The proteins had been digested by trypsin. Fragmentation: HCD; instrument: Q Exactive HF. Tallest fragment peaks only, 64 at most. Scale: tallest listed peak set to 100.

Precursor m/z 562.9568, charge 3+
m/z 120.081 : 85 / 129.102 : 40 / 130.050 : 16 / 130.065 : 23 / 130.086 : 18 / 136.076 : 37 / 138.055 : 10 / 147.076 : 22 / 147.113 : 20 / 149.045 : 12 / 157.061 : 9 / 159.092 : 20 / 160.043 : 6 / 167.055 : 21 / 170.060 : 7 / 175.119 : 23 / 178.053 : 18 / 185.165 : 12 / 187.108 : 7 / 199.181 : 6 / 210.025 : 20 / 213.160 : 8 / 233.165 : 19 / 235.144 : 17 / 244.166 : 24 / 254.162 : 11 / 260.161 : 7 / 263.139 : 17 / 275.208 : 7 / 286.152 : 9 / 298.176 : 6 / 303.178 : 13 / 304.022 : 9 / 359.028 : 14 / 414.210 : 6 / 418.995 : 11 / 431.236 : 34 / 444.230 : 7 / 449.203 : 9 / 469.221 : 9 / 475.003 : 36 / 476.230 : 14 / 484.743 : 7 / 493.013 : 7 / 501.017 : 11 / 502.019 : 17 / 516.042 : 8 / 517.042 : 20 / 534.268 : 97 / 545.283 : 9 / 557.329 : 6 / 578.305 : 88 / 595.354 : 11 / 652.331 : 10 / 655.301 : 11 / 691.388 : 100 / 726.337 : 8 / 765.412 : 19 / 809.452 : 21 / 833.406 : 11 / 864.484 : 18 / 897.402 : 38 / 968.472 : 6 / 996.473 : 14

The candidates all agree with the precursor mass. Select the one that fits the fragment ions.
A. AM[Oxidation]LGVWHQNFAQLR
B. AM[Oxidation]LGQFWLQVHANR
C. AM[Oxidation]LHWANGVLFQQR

The peptide is AM[Oxidation]LHWANGVLFQQR (C).

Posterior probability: 0.95
Peaks accounted for: 120.081: imm(F); 159.092: imm(W); 175.119: y1; 286.152: y2-17; 303.178: y2; 414.210: y3-17; 431.236: y3; 449.203: b8^2+; 469.221: b4; 578.305: y4; 655.301: b5; 691.388: y5; 726.337: b6; 833.406: b8-64; 897.402: b8; 968.472: a9; 996.473: b9